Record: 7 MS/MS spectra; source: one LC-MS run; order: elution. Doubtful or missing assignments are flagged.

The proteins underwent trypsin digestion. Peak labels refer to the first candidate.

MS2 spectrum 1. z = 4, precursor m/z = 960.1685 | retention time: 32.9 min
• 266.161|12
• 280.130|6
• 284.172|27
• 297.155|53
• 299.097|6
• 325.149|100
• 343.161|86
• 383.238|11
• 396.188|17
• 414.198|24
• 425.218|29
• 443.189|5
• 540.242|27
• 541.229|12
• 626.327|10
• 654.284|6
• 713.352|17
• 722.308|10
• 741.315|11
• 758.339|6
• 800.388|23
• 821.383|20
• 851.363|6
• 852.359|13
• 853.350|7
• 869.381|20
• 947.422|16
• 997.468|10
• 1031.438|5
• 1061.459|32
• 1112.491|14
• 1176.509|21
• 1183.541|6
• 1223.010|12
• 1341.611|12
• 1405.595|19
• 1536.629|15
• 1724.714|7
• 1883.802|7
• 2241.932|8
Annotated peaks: 284.172 (y2 +HK) | 383.238 (y3 +V) | 626.327 (y5 +NE) | 713.352 (y6 +S) | 800.388 (y7 +S) | 947.422 (y8 +M[Oxidation]) | 1061.459 (y9 +N) | 1176.509 (y10 +D) | 1405.595 (y12 +TQ) | 1536.629 (y13 +M) | 1724.714 (y15 +ST) | 2241.932 (y22) | 343.161 (b3 +ENV) | 414.198 (b4 +A) | 266.161 (y2-H2O) | 997.468 (y9-CH4SO) | 1112.491 (y10-CH4SO) | 325.149 (b3-H2O) | 396.188 (b4-H2O) | 722.308 (b7-NH3) | 821.383 (b8-NH3) | 443.189 (NNVD internal) | 540.242 (PNNVD internal) | 654.284 (PNNVDN internal)
Possible identities:
1) ENVAPNNVDNSQINSGSGGTTGSTMTQDNM[Oxidation]SSNEVHK (fairly confident, 90%)
Modifications: oxidation on M30; Mass error: -0.0 ppm; Share of listed intensity explained: 72%; Bonds covered: 14 of 36; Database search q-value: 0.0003

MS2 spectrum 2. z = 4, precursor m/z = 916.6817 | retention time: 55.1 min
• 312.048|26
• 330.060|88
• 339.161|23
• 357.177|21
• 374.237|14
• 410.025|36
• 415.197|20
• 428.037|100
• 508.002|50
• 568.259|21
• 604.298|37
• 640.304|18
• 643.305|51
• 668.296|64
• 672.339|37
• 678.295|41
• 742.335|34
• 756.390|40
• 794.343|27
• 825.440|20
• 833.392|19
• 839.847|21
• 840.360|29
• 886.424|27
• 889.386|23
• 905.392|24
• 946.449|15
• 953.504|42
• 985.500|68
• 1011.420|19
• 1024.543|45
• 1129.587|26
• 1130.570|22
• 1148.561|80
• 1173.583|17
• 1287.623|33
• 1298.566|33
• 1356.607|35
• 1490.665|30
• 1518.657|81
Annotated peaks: 1129.587 (y9) | 886.424 (y22+++) | 668.296 (b5) | 568.259 (b9++) | 1298.566 (b10 +Y) | 678.295 (b11++ +G) | 1518.657 (b12 +Y) | 839.847 (b13++ +C[Carbamidomethyl]) | 889.386 (b14++ +V) | 604.298 (b5-CH4SO) | 640.304 (a5) | 1490.665 (a12) | 357.177 (NEL internal) | 415.197 (VWE internal)
Possible identities:
1) HM[Oxidation]VFHPNQQYGYC[Carbamidomethyl]VNELNSSIDVWELKDPK (fairly confident, 90%)
Modifications: oxidation on M2 and carbamidomethylation on C13; Mass error: +1.5 ppm; Share of listed intensity explained: 32%; Bonds covered: 9 of 29; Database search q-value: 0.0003

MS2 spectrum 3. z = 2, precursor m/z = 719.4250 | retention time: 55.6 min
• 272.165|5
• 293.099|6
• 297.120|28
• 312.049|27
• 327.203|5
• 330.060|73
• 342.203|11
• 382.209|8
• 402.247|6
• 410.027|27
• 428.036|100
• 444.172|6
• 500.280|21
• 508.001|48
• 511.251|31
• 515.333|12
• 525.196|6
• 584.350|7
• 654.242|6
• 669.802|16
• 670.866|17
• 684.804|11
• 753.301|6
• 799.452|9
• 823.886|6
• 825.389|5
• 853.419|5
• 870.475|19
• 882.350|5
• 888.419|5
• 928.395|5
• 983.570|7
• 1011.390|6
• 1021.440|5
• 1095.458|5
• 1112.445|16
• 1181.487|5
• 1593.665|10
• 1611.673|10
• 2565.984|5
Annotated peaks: 584.350 (y5) | 799.452 (y7 +SQ) | 870.475 (y8 +A) | 983.570 (y9 +L) | 342.203 (b3 +IDL)
Possible identities:
1) IDLLLASQPLAQR (fairly confident, 90%)
Modifications: none; Mass error: +0.2 ppm; Share of listed intensity explained: 9%; Bonds covered: 5 of 12; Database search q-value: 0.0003

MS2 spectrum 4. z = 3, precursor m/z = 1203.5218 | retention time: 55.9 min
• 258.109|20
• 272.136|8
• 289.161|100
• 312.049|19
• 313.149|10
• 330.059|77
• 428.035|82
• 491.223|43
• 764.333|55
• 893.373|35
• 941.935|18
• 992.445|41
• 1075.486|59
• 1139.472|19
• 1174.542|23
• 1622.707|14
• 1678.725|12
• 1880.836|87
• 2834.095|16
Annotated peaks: 289.161 (y2 +NR) | 491.223 (y4 +SD) | 764.333 (y6 +C[Carbamidomethyl]L) | 893.373 (y7 +E) | 992.445 (y8 +V) | 1139.472 (y9 +M[Oxidation]) | 1678.725 (y16) | 272.136 (y2-NH3) | 1075.486 (y9-CH4SO) | 1174.542 (y10-CH4SO) | 1880.836 (y18-H2O) | 313.149 (PGGT internal)
Possible identities:
1) GVGGDEDANM[Oxidation]ETIIYEGYGPGGTAVM[Oxidation]VEC[Carbamidomethyl]LSDNR (tentative, 60%)

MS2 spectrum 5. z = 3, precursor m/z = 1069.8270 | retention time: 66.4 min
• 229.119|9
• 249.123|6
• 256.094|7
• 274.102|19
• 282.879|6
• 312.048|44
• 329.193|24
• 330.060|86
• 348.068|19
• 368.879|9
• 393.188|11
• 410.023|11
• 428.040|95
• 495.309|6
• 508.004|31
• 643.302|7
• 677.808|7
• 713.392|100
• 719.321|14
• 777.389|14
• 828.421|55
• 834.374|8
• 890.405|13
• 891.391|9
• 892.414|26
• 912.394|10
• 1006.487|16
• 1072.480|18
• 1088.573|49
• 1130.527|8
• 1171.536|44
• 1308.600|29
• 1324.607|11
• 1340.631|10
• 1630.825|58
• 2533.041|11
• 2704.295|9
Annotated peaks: 393.188 (y3 +AM[Oxidation]R) | 777.389 (y7) | 892.414 (y8 +D) | 274.102 (b3 +DGT) | 1072.480 (b10) | 1171.536 (b11 +V) | 1308.600 (b12 +H) | 719.321 (b13++ +E) | 890.405 (b16++ +IDN) | 329.193 (y3-CH4SO) | 713.392 (y7-CH4SO) | 828.421 (y8-CH4SO) | 1088.573 (y10-CH4SO) | 256.094 (b3-H2O) | 834.374 (b8-H2O) | 891.391 (b9-H2O)
Possible identities:
1) DGTINVDHGYVHEIDNFEFIDGVIDAM[Oxidation]R (fairly confident, 90%)
Modifications: oxidation on M27; Mass error: -0.7 ppm; Share of listed intensity explained: 48%; Bonds covered: 9 of 27; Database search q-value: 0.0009

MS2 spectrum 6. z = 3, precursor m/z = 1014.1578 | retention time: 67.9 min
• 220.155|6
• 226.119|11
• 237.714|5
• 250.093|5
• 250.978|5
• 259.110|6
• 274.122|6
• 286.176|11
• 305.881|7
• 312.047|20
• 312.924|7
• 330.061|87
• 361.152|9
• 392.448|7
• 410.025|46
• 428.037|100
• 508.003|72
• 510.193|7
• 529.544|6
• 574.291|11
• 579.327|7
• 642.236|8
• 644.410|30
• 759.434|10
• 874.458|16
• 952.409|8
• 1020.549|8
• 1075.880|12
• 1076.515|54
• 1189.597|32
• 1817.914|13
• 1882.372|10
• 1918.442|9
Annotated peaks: 644.410 (y6) | 759.434 (y7 +D) | 874.458 (y8 +D) | 1076.515 (y10 +SD) | 1189.597 (y11 +L) | 1817.914 (y16) | 286.176 (b3 +SVV)
Possible identities:
1) SVVFGGM[Oxidation]SDVVEHSLQYLSDDDITAIAR (tentative, 45%)
2) SVVFGGM[Oxidation]SDVVEHSLQYISDDDITAIAR (tentative, 45%)

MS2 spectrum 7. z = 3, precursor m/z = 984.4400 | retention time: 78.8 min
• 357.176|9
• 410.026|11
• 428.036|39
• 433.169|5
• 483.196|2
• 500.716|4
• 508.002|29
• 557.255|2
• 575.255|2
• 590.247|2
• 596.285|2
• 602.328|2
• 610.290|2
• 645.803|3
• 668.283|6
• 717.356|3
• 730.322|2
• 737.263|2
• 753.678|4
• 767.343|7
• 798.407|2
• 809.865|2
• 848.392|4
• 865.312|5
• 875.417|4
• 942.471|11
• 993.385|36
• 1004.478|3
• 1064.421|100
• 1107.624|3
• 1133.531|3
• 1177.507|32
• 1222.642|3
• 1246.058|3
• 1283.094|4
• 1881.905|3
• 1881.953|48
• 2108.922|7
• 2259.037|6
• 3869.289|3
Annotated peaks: 602.328 (y5) | 717.356 (y6 +D) | 848.392 (y7 +M) | 1004.478 (y9 +GV) | 1133.531 (y10 +E) | 875.417 (y15++) | 2108.922 (y18 +DED) | 730.322 (b13++)
Possible identities:
1) DSGQNDLIDEDTRDMLEGVMDIADQR (fairly confident, 90%)
Modifications: none; Mass error: +2.1 ppm; Share of listed intensity explained: 7%; Bonds covered: 8 of 25; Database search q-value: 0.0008